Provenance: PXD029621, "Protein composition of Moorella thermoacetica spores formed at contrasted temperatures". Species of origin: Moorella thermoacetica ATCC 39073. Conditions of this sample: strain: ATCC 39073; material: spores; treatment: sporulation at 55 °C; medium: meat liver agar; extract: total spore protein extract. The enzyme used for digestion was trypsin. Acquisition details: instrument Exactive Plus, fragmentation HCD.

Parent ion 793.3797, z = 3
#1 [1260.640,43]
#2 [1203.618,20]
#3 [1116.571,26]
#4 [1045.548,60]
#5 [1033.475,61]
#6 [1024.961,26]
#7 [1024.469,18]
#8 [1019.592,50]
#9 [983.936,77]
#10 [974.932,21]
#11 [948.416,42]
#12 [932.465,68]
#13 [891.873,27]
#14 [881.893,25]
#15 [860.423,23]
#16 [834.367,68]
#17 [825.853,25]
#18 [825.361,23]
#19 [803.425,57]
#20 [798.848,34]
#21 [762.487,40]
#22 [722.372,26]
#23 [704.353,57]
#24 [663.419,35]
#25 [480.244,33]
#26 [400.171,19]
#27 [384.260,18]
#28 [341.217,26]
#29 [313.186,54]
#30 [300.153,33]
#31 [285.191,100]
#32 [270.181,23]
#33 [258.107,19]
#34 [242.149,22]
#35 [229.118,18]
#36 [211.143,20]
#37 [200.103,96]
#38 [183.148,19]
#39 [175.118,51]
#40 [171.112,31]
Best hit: no reliable match